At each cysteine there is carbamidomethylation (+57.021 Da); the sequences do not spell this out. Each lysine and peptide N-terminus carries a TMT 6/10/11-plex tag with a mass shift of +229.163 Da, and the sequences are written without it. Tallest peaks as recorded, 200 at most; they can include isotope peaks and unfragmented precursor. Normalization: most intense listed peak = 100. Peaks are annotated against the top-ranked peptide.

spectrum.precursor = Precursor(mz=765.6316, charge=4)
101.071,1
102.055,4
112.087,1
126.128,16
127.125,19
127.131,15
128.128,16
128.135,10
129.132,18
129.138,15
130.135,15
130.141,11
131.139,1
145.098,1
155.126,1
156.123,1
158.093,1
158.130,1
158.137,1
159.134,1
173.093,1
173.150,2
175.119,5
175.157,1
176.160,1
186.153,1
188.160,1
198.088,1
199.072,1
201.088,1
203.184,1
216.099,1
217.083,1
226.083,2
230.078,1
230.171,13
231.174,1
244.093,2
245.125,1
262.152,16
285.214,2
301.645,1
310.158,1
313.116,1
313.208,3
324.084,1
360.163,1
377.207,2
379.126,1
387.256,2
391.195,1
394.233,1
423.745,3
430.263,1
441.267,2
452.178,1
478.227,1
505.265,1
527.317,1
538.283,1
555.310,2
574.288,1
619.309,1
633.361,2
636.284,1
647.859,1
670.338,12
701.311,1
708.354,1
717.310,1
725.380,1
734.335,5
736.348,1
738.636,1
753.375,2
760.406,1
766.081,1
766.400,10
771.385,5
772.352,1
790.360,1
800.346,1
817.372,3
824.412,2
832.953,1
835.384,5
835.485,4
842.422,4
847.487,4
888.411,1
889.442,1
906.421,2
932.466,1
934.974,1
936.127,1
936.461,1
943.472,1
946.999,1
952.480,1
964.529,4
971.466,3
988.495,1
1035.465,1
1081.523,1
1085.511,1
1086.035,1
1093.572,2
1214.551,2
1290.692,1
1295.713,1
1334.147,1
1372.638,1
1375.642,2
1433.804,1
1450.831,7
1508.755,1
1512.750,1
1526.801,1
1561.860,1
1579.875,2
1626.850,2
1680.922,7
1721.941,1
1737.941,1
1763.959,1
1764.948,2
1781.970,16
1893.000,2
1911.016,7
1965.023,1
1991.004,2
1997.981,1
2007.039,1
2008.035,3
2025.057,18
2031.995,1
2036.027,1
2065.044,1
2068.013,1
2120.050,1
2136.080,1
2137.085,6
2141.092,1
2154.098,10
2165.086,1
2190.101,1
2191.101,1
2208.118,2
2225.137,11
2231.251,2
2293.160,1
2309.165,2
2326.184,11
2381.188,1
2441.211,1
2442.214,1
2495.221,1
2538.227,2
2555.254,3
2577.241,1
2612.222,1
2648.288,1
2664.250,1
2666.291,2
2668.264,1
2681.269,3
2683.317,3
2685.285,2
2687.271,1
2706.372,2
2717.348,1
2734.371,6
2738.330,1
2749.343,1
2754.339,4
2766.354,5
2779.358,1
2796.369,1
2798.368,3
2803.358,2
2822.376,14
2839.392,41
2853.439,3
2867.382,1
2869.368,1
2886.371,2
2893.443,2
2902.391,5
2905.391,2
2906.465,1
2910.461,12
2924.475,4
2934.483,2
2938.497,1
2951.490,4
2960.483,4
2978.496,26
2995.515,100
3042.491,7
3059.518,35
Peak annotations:
175.119 → y1
262.152 → y2
391.195 → y3
478.227 → y4
835.485 → y5
964.529 → y6
1093.572 → y7
1450.831 → y8
1579.875 → y9
1680.922 → y10
1781.970 → y11
1911.016 → y12
2025.057 → y13
2154.098 → y14
2225.137 → y15
2326.184 → y16
2441.211 → y17
2555.254 → y18
2683.317 → y19
377.207 → b1
505.265 → b2
619.309 → b3
734.335 → b4
835.384 → b5
906.421 → b6
1035.465 → b7
2798.368 → b18
158.093 → y1-NH3
245.125 → y2-NH3
538.283 → y7-H2O²⁺
1433.804 → y8-NH3
1561.860 → y9-H2O
1763.959 → y11-H2O
1764.948 → y11-NH3
1893.000 → y12-H2O
946.999 → y12-H2O²⁺
2007.039 → y13-H2O
2008.035 → y13-NH3
2136.080 → y14-H2O
2137.085 → y14-NH3
2208.118 → y15-NH3
2309.165 → y16-NH3
2538.227 → y18-NH3
2666.291 → y19-NH3
441.267 → b2-CH4SO
555.310 → b3-CH4SO
670.338 → b4-CH4SO
717.310 → b4-NH3
771.385 → b5-CH4SO
817.372 → b5-H2O
842.422 → b6-CH4SO
888.411 → b6-H2O
971.466 → b7-CH4SO
1085.511 → b8-CH4SO
1214.551 → b9-CH4SO
2031.995 → b14-CH4SO
2734.371 → b18-CH4SO
2867.382 → b19-H2O
3059.518 → precursor
101.071 → immonium Q
102.055 → immonium E
112.087 → immonium R-NH3
230.171 → whole tag
126.128 → reporter
127.125 → reporter
127.131 → reporter
128.128 → reporter
128.135 → reporter
129.132 → reporter
129.138 → reporter
130.135 → reporter
130.141 → reporter
131.139 → reporter
231.174 → whole tag 13C
2442.214 → y17 13C
Proposed peptide: M(+15.99)QNDTAENETTEKEEKSESR, 99%
Calculated monoisotopic mass: 3058.4969 Da
Intensity explained: 54%
Bonds covered: 19 of 19
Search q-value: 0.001
From protein: Caldesmon (CALD1, Q05682)
Position in protein: 137-156
Taxon: Homo sapiens

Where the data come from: Species sampled: Homo sapiens. The peptides result from digestion with trypsin. These spectra were measured on Q Exactive HF-X. Where isotope peaks gave a fragment's charge, it was converted to its singly charged m/z.